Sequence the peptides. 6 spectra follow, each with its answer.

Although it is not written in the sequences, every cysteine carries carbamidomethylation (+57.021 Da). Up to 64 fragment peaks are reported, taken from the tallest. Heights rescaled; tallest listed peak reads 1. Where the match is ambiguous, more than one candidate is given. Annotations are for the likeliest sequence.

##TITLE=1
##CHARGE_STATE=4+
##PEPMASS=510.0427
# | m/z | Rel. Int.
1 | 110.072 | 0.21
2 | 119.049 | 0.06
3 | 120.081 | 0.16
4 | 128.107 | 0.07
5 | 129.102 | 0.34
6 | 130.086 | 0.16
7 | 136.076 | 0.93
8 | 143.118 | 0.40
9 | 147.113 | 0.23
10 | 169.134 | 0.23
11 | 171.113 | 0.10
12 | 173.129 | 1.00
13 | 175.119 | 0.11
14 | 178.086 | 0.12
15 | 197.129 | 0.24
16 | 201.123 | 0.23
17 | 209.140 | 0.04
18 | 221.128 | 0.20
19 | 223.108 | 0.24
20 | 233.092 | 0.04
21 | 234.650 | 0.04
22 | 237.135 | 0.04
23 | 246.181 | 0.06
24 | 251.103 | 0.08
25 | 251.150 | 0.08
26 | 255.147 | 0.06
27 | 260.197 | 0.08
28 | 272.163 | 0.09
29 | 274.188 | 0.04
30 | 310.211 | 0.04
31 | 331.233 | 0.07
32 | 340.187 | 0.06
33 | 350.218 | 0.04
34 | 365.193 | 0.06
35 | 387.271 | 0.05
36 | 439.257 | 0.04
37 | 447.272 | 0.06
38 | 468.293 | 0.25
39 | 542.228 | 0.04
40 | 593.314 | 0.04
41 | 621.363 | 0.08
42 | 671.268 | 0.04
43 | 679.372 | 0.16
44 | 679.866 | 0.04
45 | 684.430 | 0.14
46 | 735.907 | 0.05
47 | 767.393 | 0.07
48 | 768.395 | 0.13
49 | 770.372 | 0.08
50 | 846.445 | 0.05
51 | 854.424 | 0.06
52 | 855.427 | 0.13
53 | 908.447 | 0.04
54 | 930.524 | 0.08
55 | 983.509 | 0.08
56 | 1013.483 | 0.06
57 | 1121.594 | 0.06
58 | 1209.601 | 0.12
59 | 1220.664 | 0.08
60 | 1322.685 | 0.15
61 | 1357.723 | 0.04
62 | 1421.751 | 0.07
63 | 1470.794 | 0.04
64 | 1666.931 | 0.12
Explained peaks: y3++ at 173.129, y1-H2O at 129.102, y1 at 147.113, b2 at 201.123, immonium H at 110.072, y1-NH3 at 130.086, y6 at 684.430, y15 at 1666.931, b3 at 272.163, y11 at 1220.664, int PVIH at 447.272, y2 at 246.181, y10 at 1121.594, int PEL at 340.187, y13++ at 735.907, int VIH at 350.218, y12 at 1357.723, int PELV at 439.257, int PVI at 310.211, y13 at 1470.794
Proposed peptides:
1) SIAVPVIHVNADHPELVVK 0.99
Modifications: none | Calculated mass: 2036.1419 Da | Precursor error: -0.1 ppm | Backbone bonds with an ion: 11 of 18 | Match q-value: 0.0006 | Protein: Probable 2-oxoglutarate dehydrogenase E1 component DHKTD1 homolog, mitochondrial (LOC118269921, A0A9R0F6R4) | Protein's organism: Spodoptera frugiperda | Measured neutral mass: 2036.142 Da

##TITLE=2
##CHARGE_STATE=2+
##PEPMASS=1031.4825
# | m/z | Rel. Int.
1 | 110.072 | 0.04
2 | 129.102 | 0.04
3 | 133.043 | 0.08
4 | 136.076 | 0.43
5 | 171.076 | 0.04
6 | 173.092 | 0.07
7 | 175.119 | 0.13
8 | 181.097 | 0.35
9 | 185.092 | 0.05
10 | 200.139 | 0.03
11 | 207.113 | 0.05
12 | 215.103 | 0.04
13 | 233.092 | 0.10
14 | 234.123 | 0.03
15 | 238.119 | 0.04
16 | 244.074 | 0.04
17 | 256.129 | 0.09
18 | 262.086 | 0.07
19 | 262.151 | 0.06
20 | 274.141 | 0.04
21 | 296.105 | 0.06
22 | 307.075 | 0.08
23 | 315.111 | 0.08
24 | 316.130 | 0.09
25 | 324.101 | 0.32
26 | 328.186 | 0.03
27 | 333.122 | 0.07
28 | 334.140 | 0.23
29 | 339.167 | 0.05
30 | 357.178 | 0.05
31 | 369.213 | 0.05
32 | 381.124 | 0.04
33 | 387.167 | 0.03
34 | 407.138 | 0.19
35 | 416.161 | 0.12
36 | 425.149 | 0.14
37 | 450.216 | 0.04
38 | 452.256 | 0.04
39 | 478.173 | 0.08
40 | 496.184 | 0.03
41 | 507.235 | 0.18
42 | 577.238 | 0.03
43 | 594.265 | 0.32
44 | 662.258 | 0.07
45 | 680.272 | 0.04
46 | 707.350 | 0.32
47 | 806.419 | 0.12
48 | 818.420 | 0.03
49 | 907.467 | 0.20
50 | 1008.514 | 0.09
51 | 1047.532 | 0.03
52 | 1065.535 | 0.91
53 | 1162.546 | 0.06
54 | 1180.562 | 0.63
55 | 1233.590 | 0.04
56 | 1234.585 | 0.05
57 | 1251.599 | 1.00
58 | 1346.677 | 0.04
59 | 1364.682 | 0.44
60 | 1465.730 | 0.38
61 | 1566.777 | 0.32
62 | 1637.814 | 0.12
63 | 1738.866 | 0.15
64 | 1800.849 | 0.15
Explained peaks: y13 at 1251.599, y11 at 1065.535, y12 at 1180.562, y14 at 1364.682, immonium Y at 136.076, y15 at 1465.730, b2 at 324.101, y6 at 594.265, y16 at 1566.777, y7 at 707.350, y9 at 907.467, b3-H2O at 407.138, y5 at 507.235, y18 at 1738.866, b3 at 425.149, y1 at 175.119, y8 at 806.419, y17 at 1637.814, y10 at 1008.514, int TAT-H2O at 256.129, immonium C(cam) at 133.043, b4-H2O at 478.173, int CTA-H2O at 315.111, int TA at 173.092, int CT at 262.086, int CTA at 333.122, y12-H2O at 1162.546, a2 at 296.105, y2 at 262.151, int LADG at 357.178, y13-H2O isotope at 1234.585, int TAT at 274.141, y14-H2O at 1346.677, y13-H2O at 1233.590, b6-H2O at 680.272, int CT-H2O at 244.074, y4 at 450.216, y11-H2O at 1047.532, b4 at 496.184, y6-NH3 at 577.238
Proposed peptides:
1) YCTATTLADGTTVLSGGMSR 0.99
Modifications: only the fixed ones | Calculated mass: 2060.9507 Da | Precursor error: -0.1 ppm | Backbone bonds with an ion: 17 of 19 | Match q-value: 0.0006 | Measured neutral mass: 2060.950 Da

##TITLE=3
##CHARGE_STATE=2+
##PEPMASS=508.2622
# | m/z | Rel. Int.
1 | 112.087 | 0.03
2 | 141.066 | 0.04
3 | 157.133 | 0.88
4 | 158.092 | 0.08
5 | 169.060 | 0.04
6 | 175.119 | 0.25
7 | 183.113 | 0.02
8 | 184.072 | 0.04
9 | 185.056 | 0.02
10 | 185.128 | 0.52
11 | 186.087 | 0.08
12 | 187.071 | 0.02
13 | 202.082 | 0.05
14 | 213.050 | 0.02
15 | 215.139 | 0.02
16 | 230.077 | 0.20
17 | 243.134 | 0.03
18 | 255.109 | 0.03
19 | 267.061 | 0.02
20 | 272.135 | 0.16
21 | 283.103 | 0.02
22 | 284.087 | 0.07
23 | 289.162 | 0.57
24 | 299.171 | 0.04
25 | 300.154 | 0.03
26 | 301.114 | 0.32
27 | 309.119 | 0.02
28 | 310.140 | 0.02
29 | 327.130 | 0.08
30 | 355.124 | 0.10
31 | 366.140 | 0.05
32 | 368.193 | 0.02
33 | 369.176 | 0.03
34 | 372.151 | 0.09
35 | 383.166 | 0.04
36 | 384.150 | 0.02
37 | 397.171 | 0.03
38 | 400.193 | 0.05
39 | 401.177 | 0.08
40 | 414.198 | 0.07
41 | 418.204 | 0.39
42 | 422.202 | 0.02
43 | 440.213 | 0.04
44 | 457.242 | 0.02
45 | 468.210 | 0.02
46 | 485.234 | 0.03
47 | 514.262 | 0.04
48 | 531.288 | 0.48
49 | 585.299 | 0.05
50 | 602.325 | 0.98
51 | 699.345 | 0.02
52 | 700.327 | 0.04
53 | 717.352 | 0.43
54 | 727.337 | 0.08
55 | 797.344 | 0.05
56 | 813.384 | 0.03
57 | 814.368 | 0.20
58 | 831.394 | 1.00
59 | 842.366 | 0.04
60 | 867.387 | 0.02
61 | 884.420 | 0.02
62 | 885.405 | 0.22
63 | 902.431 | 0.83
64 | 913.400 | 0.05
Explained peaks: y7 at 831.394, y5 at 602.325, a2 at 157.133, y8 at 902.431, y2 at 289.162, b2 at 185.128, y4 at 531.288, y6 at 717.352, y3 at 418.204, int AND at 301.114, y1 at 175.119, y8-NH3 at 885.405, y7-NH3 at 814.368, int ND at 230.077, y2-NH3 at 272.135, int ANDA at 372.151, y3-NH3 at 401.177, int AN at 186.087, y1-NH3 at 158.092, b4 at 414.198, int ND-CO at 202.082, y5-NH3 at 585.299, y3-H2O at 400.193, y4-NH3 at 514.262, y6-NH3 at 700.327, b3 at 299.171, immonium R-NH3 at 112.087, int IE at 243.134, b4-NH3 at 397.171, y7-H2O at 813.384, int DAI at 300.154, b5 at 485.234, int IE-CO at 215.139, b5-NH3 at 468.210, y8-H2O at 884.420, int DA at 187.071, a5 at 457.242, y6-H2O at 699.345
Proposed peptides:
1) IANDAIENR 0.99
Modifications: none | Calculated mass: 1014.5094 Da | Precursor error: +0.4 ppm | Backbone bonds with an ion: 8 of 8 | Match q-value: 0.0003 | Protein: 6-phosphogluconolactonase (LOC118279364, A0A2H1WMK7) | Protein's organism: Spodoptera frugiperda | Measured neutral mass: 1014.510 Da

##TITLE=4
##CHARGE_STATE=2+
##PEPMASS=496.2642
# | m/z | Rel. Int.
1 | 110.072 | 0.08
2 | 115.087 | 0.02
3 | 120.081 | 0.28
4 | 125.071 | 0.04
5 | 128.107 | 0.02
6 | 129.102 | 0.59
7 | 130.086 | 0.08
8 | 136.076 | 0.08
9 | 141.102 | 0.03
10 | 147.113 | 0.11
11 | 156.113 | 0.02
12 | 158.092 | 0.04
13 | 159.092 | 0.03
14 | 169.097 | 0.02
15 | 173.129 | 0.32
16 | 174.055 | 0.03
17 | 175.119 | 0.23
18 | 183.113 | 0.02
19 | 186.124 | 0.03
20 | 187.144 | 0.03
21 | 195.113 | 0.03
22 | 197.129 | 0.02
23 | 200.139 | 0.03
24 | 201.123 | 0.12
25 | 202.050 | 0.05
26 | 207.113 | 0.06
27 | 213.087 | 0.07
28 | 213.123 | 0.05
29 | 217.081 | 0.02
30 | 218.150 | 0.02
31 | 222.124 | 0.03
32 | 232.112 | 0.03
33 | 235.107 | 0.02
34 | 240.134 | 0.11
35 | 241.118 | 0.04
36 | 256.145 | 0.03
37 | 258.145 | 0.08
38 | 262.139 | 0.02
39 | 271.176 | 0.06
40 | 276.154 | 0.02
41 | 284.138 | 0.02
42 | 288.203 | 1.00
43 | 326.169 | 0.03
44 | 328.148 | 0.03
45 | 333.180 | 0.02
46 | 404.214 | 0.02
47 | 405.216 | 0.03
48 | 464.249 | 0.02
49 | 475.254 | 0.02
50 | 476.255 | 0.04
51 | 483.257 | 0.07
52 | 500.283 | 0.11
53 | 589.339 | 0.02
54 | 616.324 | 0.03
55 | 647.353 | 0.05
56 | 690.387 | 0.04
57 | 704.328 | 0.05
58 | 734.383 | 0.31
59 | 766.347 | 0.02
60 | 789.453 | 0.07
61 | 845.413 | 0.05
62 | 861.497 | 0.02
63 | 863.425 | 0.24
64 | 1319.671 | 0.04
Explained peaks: y2 at 288.203, y6 at 734.383, immonium F at 120.081, y7 at 863.425, y1 at 175.119, y4 at 500.283, b2-H2O at 240.134, b2 at 258.145, y4-NH3 at 483.257, int PD at 213.087, y2-NH3 at 271.176, int SF-CO at 207.113, b6 at 704.328, y7-H2O at 845.413, y5 at 647.353, y1-NH3 at 158.092, b2-NH3 at 241.118, int PDL at 326.169, b3-NH3 at 328.148, int ES at 217.081, int SF at 235.107
Proposed peptides:
1) KESFPDLR 0.99
Modifications: none | Calculated mass: 990.5134 Da | Precursor error: +0.4 ppm | Backbone bonds with an ion: 6 of 7 | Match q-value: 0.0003 | Measured neutral mass: 990.514 Da

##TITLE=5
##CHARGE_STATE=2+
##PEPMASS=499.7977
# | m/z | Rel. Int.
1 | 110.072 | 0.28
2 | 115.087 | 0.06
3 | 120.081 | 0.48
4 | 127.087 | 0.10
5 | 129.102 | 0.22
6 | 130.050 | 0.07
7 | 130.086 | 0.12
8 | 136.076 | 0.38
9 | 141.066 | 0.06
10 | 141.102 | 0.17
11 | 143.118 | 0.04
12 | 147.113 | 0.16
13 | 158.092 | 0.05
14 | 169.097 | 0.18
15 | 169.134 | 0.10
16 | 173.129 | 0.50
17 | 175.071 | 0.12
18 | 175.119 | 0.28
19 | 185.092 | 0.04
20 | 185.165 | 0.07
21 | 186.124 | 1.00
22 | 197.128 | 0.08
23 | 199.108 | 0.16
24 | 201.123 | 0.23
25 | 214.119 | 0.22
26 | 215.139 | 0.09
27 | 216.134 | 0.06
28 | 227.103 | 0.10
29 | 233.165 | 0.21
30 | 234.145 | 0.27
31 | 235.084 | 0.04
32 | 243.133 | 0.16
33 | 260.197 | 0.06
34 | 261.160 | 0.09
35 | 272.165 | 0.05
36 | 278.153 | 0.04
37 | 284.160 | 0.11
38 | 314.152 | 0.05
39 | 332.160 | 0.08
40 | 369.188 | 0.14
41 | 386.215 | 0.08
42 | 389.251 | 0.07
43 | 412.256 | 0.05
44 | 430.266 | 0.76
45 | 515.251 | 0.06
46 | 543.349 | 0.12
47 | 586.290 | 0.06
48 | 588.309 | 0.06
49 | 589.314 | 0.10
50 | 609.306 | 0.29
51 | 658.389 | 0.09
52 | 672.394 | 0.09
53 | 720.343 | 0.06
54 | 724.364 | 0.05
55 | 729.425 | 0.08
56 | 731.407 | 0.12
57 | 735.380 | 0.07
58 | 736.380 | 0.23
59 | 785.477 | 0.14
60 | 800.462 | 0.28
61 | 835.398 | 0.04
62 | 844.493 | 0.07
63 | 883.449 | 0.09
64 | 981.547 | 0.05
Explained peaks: a2 at 186.124, y4 at 430.266, y2 at 234.145, y1-H2O at 129.102, b2 at 214.119, y1 at 147.113, y7 at 785.477, y5 at 543.349, y1-NH3 at 130.086, int PVS at 284.160, y6 at 672.394, y2-H2O at 216.134, y4-H2O at 412.256
Proposed peptides:
1) NVIEIPVSK 0.99
Modifications: none | Calculated mass: 997.5808 Da | Precursor error: +0.1 ppm | Backbone bonds with an ion: 6 of 8 | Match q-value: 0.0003 | Measured neutral mass: 997.581 Da

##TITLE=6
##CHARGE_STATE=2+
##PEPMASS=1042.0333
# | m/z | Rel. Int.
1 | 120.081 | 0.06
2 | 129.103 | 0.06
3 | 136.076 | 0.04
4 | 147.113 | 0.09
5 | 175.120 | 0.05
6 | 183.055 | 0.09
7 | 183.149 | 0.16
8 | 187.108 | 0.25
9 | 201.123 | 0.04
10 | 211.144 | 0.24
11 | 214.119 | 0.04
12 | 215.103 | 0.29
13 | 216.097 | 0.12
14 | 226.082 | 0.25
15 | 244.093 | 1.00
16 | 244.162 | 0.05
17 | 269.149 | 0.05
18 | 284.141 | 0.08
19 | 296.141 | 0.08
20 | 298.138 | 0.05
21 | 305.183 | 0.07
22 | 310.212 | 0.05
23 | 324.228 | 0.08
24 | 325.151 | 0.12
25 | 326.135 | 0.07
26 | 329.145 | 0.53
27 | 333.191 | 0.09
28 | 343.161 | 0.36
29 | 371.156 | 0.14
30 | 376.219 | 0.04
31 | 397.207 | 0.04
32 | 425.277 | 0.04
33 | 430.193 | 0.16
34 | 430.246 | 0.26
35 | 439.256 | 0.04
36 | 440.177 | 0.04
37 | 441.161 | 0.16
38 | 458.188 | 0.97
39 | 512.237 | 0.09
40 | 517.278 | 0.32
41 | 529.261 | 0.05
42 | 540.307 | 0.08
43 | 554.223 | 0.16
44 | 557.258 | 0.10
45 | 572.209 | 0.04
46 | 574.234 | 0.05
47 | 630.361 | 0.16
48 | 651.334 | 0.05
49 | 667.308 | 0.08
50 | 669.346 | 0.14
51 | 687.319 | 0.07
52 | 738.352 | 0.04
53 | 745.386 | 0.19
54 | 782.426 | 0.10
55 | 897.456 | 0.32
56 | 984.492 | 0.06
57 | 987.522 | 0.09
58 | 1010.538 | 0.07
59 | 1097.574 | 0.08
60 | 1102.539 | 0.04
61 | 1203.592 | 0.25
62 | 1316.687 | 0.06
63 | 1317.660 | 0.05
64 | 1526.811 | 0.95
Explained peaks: int NE at 244.093, b4 at 458.188, y13 at 1526.811, b3 at 329.145, int VNE at 343.161, y4 at 517.278, b2 at 215.103, y3 at 430.246, y10 at 1203.592, a2 at 187.108, int NE-H2O at 226.082, int PL at 211.144, y6 at 745.386, int PL-CO at 183.149, y5 at 630.361, a4 at 430.193, b4-NH3 at 441.161, int PLITDE at 669.346, int VNE-H2O at 325.151, int NE-CO at 216.097, b5 at 557.258, y8 at 987.522, y2 at 333.191, y1 at 147.113, int PW at 284.141, int PLI at 324.228, int PLITD at 540.307, y1-H2O at 129.103, y11 at 1316.687, int VPL at 310.212, a5 at 529.261, y9 at 1102.539, b4-H2O at 440.177, int EVPL at 439.256, int IS at 201.123, int VN at 214.119, int PLIT at 425.277
Proposed peptides:
1) DVNEVPLITDEIDISPWK 0.99
Modifications: none | Calculated mass: 2082.0521 Da | Precursor error: -0.0 ppm | Backbone bonds with an ion: 14 of 17 | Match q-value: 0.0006 | Measured neutral mass: 2082.052 Da

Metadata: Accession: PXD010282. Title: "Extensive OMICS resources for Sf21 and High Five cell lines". The study covers Spodoptera frugiperda and Trichoplusia ni. Digested with trypsin. Peaks come from MaxQuant's processed lists, in which most multiply charged fragments are given as 1+.